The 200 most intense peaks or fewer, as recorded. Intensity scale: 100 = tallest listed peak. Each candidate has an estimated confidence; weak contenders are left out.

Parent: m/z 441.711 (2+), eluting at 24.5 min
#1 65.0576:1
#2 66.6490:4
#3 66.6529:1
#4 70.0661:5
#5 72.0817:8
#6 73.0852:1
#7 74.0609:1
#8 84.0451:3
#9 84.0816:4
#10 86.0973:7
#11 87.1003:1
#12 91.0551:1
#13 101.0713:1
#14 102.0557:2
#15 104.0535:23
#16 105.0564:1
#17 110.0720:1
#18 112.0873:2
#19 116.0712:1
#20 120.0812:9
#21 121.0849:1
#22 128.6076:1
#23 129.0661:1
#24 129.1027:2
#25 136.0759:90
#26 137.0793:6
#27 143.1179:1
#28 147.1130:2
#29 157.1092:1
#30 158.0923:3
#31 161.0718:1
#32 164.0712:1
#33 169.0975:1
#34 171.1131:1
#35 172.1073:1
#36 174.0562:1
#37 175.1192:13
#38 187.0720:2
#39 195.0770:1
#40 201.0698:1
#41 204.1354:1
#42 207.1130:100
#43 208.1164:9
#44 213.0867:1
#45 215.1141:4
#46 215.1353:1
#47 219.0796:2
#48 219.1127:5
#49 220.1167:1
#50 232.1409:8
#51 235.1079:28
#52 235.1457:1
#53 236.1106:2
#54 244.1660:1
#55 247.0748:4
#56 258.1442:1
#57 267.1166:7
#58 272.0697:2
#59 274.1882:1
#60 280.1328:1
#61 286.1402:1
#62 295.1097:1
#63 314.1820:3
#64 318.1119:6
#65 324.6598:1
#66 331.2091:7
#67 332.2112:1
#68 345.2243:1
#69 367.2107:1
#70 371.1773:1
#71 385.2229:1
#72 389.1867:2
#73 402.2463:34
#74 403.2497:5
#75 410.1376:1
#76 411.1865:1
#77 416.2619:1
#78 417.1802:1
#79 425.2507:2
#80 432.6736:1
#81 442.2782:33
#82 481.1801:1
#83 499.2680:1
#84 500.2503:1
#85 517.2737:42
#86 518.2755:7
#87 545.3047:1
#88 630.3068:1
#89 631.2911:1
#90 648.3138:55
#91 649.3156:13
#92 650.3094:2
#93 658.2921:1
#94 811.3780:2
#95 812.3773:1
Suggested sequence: AYMDAVGR
Assignment confidence: 99%
Mods: none
Elemental formula: C37H59N11O12S
Theoretical neutral mass: 881.4065 Da
Matched intensity: 82%
Taxon: Paracoccus denitrificans
Precursor neutral mass: 881.407 Da
Fragment annotation: imm V 72.0817, imm V iso1 73.0852, imm M 104.0535, imm M iso1 105.0564, imm R-NH3 112.0873, imm Y 136.0759, imm Y iso1 137.0793, internal-AV-CO 143.1179, y1-H2O 157.1092, y1-NH3 158.0923, internal-AV 171.1131, y1 175.1192, internal-DA 187.0720, a2 207.1130, a2 iso1 208.1164, y2-NH3 215.1141, internal-MD-CO 219.0796, y2 232.1409, b2 235.1079, b2 iso1 236.1106, internal-MD 247.0748, internal-YM-CO 267.1166, internal-DAV 286.1402, internal-YM 295.1097, y3-NH3 314.1820, internal-MDA 318.1119, y6++ 324.6598, y3 331.2091, y3 iso1 332.2112, y4-NH3 385.2229, y4 402.2463, y4 iso1 403.2497, internal-YMD 410.1376, internal-MDAV 417.1802, b4 481.1801, y5-H2O 499.2680, y5-NH3 500.2503, y5 517.2737, y5 iso1 518.2755, y6-H2O 630.3068, y6-NH3 631.2911, y6 648.3138, y6 iso1 649.3156, y7 811.3780, y7 iso1 812.3773

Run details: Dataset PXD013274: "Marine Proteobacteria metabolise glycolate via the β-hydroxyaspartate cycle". The sample originates from Paracoccus denitrificans PD1222. Sample details: strain: PD1222; material: cells; time: mid-exponential phase; extract: SDS lysate, tryptic peptides (SP3). Digest: trypsin. The measurements were made on Q Exactive.